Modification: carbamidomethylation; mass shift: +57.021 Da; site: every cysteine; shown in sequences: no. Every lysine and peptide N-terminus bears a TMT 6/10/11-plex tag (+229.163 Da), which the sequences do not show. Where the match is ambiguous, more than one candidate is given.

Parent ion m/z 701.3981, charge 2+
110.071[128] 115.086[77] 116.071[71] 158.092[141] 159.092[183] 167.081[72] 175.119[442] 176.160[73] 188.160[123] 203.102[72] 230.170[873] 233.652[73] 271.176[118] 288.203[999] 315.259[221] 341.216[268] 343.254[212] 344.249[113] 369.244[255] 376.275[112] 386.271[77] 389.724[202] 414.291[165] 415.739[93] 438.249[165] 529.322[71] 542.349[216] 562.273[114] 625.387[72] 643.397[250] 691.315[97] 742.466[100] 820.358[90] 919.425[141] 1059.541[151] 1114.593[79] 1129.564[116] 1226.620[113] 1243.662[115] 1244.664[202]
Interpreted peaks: 175.119 (y1 +R); 288.203 (y2 +L); 1059.541 (y9); 343.254 (b1 +I); 414.291 (b2 +A); 542.349 (b3 +Q); 643.397 (b4 +T); 742.466 (b5 +V); 1114.593 (b8 +QED); 158.092 (y1-NH3); 271.176 (y2-NH3); 625.387 (b4-H2O); 315.259 (a1); 230.170 (tag ion)
Top candidate: IAQTVQEDLR
Confidence in the match: 99%
Could also be: none close
Modifications: only the fixed ones | Elemental formula: C57[13C]4H105N16[15N]O20 | Precursor mass error: -0.7 ppm | Cleavages seen: 7 of 9 | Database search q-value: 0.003 | From protein: Ras GTPase-activating protein-binding protein 1 (G3BP1, Q13283) | Measured neutral mass: 1400.782 Da

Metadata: The sample is from Homo sapiens. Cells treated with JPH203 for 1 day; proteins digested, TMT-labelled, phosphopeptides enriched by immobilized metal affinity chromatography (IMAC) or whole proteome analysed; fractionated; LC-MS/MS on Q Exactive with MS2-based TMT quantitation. Sample conditions: strain: KKU-213; material: biliary tract cancer cells; extract: IMAC phosphopeptide enrichment. Enzyme used for proteolysis: trypsin. Mass spectrometer: Q Exactive.